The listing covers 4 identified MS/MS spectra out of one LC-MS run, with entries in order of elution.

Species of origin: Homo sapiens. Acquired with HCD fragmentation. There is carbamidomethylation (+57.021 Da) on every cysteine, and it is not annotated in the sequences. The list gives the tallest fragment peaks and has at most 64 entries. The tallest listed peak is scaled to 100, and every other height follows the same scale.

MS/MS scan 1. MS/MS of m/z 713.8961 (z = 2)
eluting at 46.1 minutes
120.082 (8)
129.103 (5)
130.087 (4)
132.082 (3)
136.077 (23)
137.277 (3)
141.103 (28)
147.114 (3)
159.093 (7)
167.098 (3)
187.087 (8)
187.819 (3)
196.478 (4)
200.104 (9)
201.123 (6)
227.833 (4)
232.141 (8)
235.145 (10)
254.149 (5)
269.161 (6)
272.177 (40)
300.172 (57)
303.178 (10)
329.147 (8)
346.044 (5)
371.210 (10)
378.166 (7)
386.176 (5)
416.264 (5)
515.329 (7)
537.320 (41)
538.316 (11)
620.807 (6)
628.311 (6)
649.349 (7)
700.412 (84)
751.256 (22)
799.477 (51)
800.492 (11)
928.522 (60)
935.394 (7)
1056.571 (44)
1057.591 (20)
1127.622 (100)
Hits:
1. LWAQEVGQVLAGR (confidence 0.99)
Order not shown by the fragments: L1-W2, G7-Q8, G12-R13
Labelled peaks:
120.082 (8) [unassigned]
129.103 (5) [unassigned]
130.087 (4) [unassigned]
132.082 (3) [unassigned]
136.077 (23) [unassigned]
137.277 (3) [unassigned]
141.103 (28) [unassigned]
147.114 (3) [unassigned]
159.093 (7) [Imm-W]
167.098 (3) [unassigned]
187.087 (8) [unassigned]
187.819 (3) [unassigned]
196.478 (4) [unassigned]
200.104 (9) [int AQ]
201.123 (6) [unassigned]
227.833 (4) [unassigned]
232.141 (8) [y2]
235.145 (10) [unassigned]
254.149 (5) [unassigned]
269.161 (6) [unassigned]
272.177 (40) [a2]
300.172 (57) [b2]
303.178 (10) [y3]
329.147 (8) [int AQE]
346.044 (5) [unassigned]
371.210 (10) [b3]
378.166 (7) [unassigned]
386.176 (5) [unassigned]
416.264 (5) [y4]
515.329 (7) [y5]
537.320 (41) [unassigned]
538.316 (11) [unassigned]
620.807 (6) [unassigned]
628.311 (6) [b5]
649.349 (7) [unassigned]
700.412 (84) [y7]
751.256 (22) [unassigned]
799.477 (51) [y8]
800.492 (11) [unassigned]
928.522 (60) [y9]
935.394 (7) [unassigned]
1056.571 (44) [y10]
1057.591 (20) [unassigned]
1127.622 (100) [y11]

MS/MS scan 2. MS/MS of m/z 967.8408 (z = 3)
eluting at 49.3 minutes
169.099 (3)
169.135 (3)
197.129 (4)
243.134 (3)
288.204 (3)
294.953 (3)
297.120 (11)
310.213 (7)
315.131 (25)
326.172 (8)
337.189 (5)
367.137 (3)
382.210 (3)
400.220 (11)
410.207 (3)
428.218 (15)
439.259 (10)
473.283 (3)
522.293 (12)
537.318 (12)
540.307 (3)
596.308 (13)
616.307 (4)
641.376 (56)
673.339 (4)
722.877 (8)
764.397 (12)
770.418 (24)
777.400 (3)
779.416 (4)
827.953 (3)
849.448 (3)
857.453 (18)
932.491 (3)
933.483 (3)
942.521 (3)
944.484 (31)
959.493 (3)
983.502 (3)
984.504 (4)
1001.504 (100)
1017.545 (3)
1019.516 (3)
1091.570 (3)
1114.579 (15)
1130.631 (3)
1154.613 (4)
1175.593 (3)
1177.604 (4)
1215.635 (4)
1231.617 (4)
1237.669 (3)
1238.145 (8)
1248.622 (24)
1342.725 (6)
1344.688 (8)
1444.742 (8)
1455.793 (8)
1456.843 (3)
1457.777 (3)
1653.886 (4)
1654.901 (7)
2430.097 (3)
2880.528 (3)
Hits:
1. EANLPAPAPASASAPVLETLGSSEPAGGALR (confidence 0.99)
Order not shown by the fragments: E1-N3, P5-A6, P7-A8, P9-A10, A12-S13, P15-V16, P25-A26, G27-A29, L30-R31
Labelled peaks:
169.099 (3) [int PA]
169.135 (3) [int PV-28]
197.129 (4) [int PV]
243.134 (3) [int LE]
288.204 (3) [y2]
294.953 (3) [unassigned]
297.120 (11) [b3-18]
310.213 (7) [int PVL]
315.131 (25) [b3]
326.172 (8) [unassigned]
337.189 (5) [int PAPA]
367.137 (3) [unassigned]
382.210 (3) [unassigned]
400.220 (11) [a4]
410.207 (3) [b4-18]
428.218 (15) [b4]
439.259 (10) [int PVLE]
473.283 (3) [y5]
522.293 (12) [unassigned]
537.318 (12) [unassigned]
540.307 (3) [int PVLET]
596.308 (13) [b6]
616.307 (4) [unassigned]
641.376 (56) [y7]
673.339 (4) [unassigned]
722.877 (8) [unassigned]
764.397 (12) [b8]
770.418 (24) [y8]
777.400 (3) [unassigned]
779.416 (4) [unassigned]
827.953 (3) [unassigned]
849.448 (3) [unassigned]
857.453 (18) [y9]
932.491 (3) [b10]
933.483 (3) [y20-17^2]
942.521 (3) [unassigned]
944.484 (31) [y10]
959.493 (3) [unassigned]
983.502 (3) [y11-18]
984.504 (4) [unassigned]
1001.504 (100) [y11]
1017.545 (3) [unassigned]
1019.516 (3) [b11]
1091.570 (3) [unassigned]
1114.579 (15) [y12]
1130.631 (3) [unassigned]
1154.613 (4) [unassigned]
1175.593 (3) [unassigned]
1177.604 (4) [b13]
1215.635 (4) [y13]
1231.617 (4) [b14-17]
1237.669 (3) [y27^2]
1238.145 (8) [unassigned]
1248.622 (24) [b14]
1342.725 (6) [unassigned]
1344.688 (8) [y14]
1444.742 (8) [b16]
1455.793 (8) [unassigned]
1456.843 (3) [unassigned]
1457.777 (3) [y15]
1653.886 (4) [y17]
1654.901 (7) [y17+i]
2430.097 (3) [unassigned]
2880.528 (3) [unassigned]

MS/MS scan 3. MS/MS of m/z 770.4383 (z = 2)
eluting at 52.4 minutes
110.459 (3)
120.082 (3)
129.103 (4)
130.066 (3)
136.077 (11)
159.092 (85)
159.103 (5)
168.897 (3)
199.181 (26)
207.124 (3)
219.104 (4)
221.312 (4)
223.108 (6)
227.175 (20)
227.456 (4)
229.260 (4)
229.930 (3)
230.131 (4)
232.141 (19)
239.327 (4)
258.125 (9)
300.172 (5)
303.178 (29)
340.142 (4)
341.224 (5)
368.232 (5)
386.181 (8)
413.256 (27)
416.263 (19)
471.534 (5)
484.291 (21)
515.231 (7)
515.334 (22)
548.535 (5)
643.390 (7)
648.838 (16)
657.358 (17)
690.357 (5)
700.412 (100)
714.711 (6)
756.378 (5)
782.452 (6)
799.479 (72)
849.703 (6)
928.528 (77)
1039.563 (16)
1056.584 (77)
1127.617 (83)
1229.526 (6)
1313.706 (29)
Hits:
1. LLWAQEVGQVLAGR (confidence 0.99)
Order not shown by the fragments: G13-R14
Labelled peaks:
110.459 (3) [unassigned]
120.082 (3) [unassigned]
129.103 (4) [unassigned]
130.066 (3) [unassigned]
136.077 (11) [unassigned]
159.092 (85) [Imm-W]
159.103 (5) [unassigned]
168.897 (3) [unassigned]
199.181 (26) [a2]
207.124 (3) [unassigned]
219.104 (4) [unassigned]
221.312 (4) [unassigned]
223.108 (6) [unassigned]
227.175 (20) [b2]
227.456 (4) [unassigned]
229.260 (4) [unassigned]
229.930 (3) [unassigned]
230.131 (4) [int WA-28]
232.141 (19) [y2]
239.327 (4) [unassigned]
258.125 (9) [int WA]
300.172 (5) [int LW]
303.178 (29) [y3]
340.142 (4) [unassigned]
341.224 (5) [unassigned]
368.232 (5) [unassigned]
386.181 (8) [int WAQ]
413.256 (27) [b3]
416.263 (19) [y4]
471.534 (5) [unassigned]
484.291 (21) [b4]
515.231 (7) [unassigned]
515.334 (22) [y5]
548.535 (5) [unassigned]
643.390 (7) [y6]
648.838 (16) [y12-17^2]
657.358 (17) [y12^2]
690.357 (5) [unassigned]
700.412 (100) [y7]
714.711 (6) [unassigned]
756.378 (5) [unassigned]
782.452 (6) [y8-17]
799.479 (72) [y8]
849.703 (6) [unassigned]
928.528 (77) [y9]
1039.563 (16) [y10-17]
1056.584 (77) [y10]
1127.617 (83) [y11]
1229.526 (6) [unassigned]
1313.706 (29) [y12]

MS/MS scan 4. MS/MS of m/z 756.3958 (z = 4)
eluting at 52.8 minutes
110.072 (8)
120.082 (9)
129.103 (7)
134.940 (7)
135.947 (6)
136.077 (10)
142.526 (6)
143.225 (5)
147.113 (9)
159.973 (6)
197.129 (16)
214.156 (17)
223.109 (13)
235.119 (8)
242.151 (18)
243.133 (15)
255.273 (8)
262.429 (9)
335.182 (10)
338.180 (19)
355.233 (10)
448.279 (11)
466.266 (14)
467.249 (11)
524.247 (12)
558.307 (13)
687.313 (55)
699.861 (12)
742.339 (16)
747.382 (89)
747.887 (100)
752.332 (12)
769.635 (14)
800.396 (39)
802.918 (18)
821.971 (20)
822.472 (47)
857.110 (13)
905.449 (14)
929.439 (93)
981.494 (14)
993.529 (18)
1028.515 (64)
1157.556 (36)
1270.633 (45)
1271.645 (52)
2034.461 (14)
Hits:
1. [+43.0058]-FSSLLLFGFAEQKQLLEVELYADYR (confidence 0.90)
Order not shown by the fragments: F1-L15, A22-D23, Y24-R25
Labelled peaks:
110.072 (8) [unassigned]
120.082 (9) [Imm-F]
129.103 (7) [unassigned]
134.940 (7) [unassigned]
135.947 (6) [unassigned]
136.077 (10) [Imm-Y]
142.526 (6) [unassigned]
143.225 (5) [unassigned]
147.113 (9) [unassigned]
159.973 (6) [unassigned]
197.129 (16) [unassigned]
214.156 (17) [int QL-28]
223.109 (13) [unassigned]
235.119 (8) [unassigned]
242.151 (18) [int QL]
243.133 (15) [int LE]
255.273 (8) [unassigned]
262.429 (9) [unassigned]
335.182 (10) [unassigned]
338.180 (19) [y2]
355.233 (10) [int QLL]
448.279 (11) [unassigned]
466.266 (14) [unassigned]
467.249 (11) [unassigned]
524.247 (12) [y4]
558.307 (13) [unassigned]
687.313 (55) [y5]
699.861 (12) [unassigned]
742.339 (16) [unassigned]
747.382 (89) [unassigned]
747.887 (100) [b13-17^2]
752.332 (12) [unassigned]
769.635 (14) [unassigned]
800.396 (39) [y6]
802.918 (18) [unassigned]
821.971 (20) [unassigned]
822.472 (47) [unassigned]
857.110 (13) [unassigned]
905.449 (14) [unassigned]
929.439 (93) [y7]
981.494 (14) [unassigned]
993.529 (18) [unassigned]
1028.515 (64) [y8]
1157.556 (36) [y9]
1270.633 (45) [y10]
1271.645 (52) [y10+i]
2034.461 (14) [unassigned]